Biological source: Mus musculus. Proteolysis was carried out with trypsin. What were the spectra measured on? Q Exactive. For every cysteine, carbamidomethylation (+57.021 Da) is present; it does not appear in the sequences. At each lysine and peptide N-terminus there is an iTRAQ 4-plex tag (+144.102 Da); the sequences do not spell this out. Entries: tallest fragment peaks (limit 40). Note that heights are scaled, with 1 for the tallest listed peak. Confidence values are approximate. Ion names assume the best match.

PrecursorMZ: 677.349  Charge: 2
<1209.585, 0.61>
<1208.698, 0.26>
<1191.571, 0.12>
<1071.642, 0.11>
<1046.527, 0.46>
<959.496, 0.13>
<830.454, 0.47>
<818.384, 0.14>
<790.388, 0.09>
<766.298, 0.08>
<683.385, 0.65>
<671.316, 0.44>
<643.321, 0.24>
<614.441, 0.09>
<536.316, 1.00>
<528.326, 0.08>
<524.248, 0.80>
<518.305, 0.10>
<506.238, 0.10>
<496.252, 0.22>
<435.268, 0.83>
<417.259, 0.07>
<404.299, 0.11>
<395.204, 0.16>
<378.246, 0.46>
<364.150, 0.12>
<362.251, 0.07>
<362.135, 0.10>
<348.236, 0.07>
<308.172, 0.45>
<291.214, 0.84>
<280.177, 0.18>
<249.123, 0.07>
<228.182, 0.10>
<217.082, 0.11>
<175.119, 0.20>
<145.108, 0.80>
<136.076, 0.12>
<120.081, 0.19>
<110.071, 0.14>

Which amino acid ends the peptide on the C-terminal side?
K = lysine.

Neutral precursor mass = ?
1352.683 Da, i.e. (m/z − 1.00728) × 2.

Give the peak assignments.
291.214 y1 +K, 378.246 y2 +S, 435.268 y3 +G, 536.316 y4 +T, 683.385 y5 +F, 830.454 y6 +F, 959.496 y7 +E, 1046.527 y8 +S, 308.172 b1 +Y, 395.204 b2 +S, 524.248 b3 +E, 671.316 b4 +F, 818.384 b5 +F, 417.259 y3-H2O, 518.305 y4-H2O, 506.238 b3-H2O, 280.177 a1, 496.252 a3, 643.321 a4, 790.388 a5, 217.082 int(SE), 249.123 int(FT), 364.150 int(SEF), 120.081 immonium F, 136.076 immonium Y, 145.108 cleaved tag

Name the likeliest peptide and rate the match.
YSEFFTGSK (confident, 99%)

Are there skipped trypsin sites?
Missed cleavages: none.